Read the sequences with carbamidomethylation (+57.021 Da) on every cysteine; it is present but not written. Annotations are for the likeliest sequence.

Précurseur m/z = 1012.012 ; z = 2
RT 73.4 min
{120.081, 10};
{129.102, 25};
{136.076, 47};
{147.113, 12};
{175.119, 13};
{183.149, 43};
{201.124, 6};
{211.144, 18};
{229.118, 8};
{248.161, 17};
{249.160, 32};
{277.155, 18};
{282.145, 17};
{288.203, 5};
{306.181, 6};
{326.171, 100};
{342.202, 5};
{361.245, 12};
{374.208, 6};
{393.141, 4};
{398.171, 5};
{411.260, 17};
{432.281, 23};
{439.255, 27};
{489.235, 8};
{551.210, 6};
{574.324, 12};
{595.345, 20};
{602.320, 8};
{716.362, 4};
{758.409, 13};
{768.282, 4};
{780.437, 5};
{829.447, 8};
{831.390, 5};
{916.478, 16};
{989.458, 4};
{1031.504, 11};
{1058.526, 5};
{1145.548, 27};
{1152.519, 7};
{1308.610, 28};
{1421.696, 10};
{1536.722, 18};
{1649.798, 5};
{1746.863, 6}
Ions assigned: y1 +K (147.113), y2 +T (248.161), y3 +L (361.245), y4 +A (432.281), y5 +Y (595.345), y6 +Y (758.409), y7 +A (829.447), y8 +S (916.478), y9 +D (1031.504), y10 +N (1145.548), y11 +Y (1308.610), y12 +L (1421.696), y13 +D (1536.722), y14 +L (1649.798), y15 +P (1746.863), b2 +LY (277.155), b3 +P (374.208), b5 +LD (602.320), y1-H2O (129.102), a2 (249.160), a5 (574.324), int. PL-CO (183.149), int. LD-CO (201.124), int. PL (211.144), int. LD (229.118), int. PLD (326.171), int. LDL (342.202), int. YND (393.141), int. AYY (398.171), int. PLDL (439.255), int. YPLD (489.235), int. PLDLYN (716.362), immonium Y (136.076)
Possible peptides:
1. LYPLDLYNDSAYYALTK (confidence 0.99)
Modifications: none
Calculated mass: 2021.9986 Da
Bonds covered: 15 of 16
Source protein: Cytoplasmic FMR1-interacting protein 2 (CYFIP2, Q96F07)
Protein positions: 689-705
Species: Homo sapiens
Neutral mass: 2022.009 Da
Order taken from the database: L1-Y2

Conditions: Biological source: Homo sapiens. Recorded for this sample: clinical group: histologically normal; time: adult; material: natural killer cells; extract: basic reversed-phase peptide fractionation; method: basic reversed-phase fractionation, LTQ Orbitrap Elite; fraction: 26. Fragmentation technique: HCD.